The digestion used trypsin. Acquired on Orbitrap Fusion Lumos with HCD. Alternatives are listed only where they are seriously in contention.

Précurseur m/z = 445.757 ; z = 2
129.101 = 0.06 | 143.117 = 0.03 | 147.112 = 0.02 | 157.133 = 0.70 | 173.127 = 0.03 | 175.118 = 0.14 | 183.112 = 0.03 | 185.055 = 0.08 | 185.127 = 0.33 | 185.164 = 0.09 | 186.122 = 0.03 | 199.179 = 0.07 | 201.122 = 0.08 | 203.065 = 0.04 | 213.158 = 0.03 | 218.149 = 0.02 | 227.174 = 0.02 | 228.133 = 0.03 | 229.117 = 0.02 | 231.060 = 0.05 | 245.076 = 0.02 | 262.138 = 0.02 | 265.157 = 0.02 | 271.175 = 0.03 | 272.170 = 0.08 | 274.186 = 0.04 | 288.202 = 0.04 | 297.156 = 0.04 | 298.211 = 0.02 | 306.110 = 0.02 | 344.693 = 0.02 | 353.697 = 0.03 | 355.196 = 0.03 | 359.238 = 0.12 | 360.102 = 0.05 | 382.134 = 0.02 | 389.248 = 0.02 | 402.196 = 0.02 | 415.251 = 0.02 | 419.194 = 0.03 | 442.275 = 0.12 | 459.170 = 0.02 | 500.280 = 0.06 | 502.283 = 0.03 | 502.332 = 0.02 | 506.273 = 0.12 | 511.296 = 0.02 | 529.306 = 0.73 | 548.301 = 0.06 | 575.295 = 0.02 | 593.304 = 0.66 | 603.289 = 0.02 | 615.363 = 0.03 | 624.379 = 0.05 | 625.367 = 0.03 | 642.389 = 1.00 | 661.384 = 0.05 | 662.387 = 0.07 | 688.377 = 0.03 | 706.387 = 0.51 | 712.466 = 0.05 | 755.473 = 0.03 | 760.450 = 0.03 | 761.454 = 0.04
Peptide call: ALLSM[+15.9949]AIR
Confidence: high
Elemental formula: C38H71N11O11S | Calculated monoisotopic mass: 889.5055 Da | Intensity explained: 78% | Bonds covered: 6 of 7 | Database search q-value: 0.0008 | Measured neutral mass: 889.499 Da | Order not fixed by the main ion series: A1-L2
What each peak is:
175.118 → y1
288.202 → y2
359.238 → y3
506.273 → y4
593.304 → y5
297.156 → y5(2+)
706.387 → y6
353.697 → y6(2+)
185.127 → b2
298.211 → b3
271.175 → y2-NH3
442.275 → y4-CH4SO
529.306 → y5-CH4SO
575.295 → y5-H2O
265.157 → y5-CH4SO(2+)
642.389 → y6-CH4SO
688.377 → y6-H2O
344.693 → y6-H2O(2+)
755.473 → y7-CH4SO
157.133 → a2
173.127 → internal-LS-CO
183.112 → internal-LS-H2O
199.179 → internal-LL-CO
201.122 → internal-LS
227.174 → internal-LL
306.110 → internal-SM[+15.9949]A
419.194 → internal-LSM[+15.9949]A